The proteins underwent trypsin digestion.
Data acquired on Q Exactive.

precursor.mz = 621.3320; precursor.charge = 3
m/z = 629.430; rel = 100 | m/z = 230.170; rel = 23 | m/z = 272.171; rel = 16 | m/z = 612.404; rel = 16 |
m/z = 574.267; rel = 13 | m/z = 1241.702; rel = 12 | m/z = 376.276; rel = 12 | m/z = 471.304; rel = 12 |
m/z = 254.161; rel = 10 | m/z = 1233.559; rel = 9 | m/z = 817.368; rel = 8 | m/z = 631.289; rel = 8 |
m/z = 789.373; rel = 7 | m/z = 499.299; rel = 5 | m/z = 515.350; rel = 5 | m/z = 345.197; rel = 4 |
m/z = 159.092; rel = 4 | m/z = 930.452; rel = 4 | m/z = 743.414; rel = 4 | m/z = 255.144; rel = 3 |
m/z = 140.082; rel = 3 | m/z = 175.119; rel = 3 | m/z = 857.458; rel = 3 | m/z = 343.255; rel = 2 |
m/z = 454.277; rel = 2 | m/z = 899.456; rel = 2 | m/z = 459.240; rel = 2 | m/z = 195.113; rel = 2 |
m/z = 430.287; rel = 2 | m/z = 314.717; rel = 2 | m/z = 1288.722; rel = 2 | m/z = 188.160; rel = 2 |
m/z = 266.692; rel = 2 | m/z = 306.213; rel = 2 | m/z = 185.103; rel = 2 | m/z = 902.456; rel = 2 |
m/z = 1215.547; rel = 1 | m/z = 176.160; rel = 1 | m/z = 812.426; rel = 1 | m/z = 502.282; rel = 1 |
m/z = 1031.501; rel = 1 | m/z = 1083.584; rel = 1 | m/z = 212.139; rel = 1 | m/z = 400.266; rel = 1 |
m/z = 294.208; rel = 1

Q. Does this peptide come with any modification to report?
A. Yes: a TMT 6/10/11-plex tag on the N-terminus and a TMT 6/10/11-plex tag on K12.

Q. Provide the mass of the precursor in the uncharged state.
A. From (m/z − 1.00728) × 3 we get 1860.974 Da.

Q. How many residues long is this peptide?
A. It has 12 residues.

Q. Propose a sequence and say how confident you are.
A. (tmt)-DNDGWLTSDPRK(tmt)
ID confidence: 99%

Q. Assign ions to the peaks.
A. y1 376.28 | y2^2+ 266.69 | y3 629.43 | y9 1288.72 | b1 345.20 | b2 459.24 | b3 574.27 | b4 631.29 | b5 817.37 | b6 930.45 | b7 1031.50 | b9 1233.56 | y2-NH3 515.35 | y3-NH3 612.40 | b9-H2O 1215.55 | a5 789.37 | a6 902.46 | PR internal 254.16 | imm(W) 159.09 | tag ion 230.17

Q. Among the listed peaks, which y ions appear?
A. y1, y2, y3 and y9.

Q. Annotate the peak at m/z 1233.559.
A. m/z 1233.559: b9, the first 9 residues (DNDGWLTSD), charge 1+.

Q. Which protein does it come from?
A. Fibrinogen beta chain (FGB, P02675), residues 411 to 422.